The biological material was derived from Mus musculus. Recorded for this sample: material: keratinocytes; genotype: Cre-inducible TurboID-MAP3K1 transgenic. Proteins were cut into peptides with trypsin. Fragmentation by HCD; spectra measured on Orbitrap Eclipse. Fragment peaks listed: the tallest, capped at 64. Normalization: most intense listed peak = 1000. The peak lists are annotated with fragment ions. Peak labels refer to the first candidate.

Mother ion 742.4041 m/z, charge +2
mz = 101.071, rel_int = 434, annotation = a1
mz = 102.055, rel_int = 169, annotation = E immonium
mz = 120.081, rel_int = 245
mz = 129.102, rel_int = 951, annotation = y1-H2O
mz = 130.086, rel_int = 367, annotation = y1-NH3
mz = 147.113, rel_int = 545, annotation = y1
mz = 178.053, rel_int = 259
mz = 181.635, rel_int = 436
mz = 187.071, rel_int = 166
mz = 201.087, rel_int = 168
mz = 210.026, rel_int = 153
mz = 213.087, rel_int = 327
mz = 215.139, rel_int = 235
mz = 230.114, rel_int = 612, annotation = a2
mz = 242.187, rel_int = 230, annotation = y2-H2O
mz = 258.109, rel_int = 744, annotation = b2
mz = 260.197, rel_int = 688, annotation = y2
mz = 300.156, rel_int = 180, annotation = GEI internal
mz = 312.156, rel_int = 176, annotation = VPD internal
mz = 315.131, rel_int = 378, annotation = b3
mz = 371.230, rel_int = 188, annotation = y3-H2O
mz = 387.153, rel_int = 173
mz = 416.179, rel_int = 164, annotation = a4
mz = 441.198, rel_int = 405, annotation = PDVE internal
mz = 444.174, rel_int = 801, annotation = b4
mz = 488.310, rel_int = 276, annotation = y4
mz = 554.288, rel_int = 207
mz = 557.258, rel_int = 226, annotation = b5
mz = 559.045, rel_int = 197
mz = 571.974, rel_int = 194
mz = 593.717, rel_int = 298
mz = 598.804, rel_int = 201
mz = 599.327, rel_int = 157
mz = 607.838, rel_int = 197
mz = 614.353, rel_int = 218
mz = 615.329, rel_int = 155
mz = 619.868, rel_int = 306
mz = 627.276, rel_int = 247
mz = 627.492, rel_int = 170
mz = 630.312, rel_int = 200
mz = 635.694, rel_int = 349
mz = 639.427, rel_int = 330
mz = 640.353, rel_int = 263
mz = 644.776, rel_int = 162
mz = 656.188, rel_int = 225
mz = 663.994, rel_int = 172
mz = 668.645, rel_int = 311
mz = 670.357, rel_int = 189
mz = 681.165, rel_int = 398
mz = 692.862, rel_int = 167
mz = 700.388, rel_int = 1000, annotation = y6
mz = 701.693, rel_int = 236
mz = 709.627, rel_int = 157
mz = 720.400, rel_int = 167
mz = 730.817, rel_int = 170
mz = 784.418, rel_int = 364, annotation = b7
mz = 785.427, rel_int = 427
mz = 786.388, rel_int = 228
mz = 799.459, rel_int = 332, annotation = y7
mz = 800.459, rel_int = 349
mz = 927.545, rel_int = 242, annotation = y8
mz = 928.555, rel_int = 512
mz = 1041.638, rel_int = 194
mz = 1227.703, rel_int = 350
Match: [Carbamidomethyl]-AEGEIKVPDVELK (confidence 70%) / something else (confidence 30%)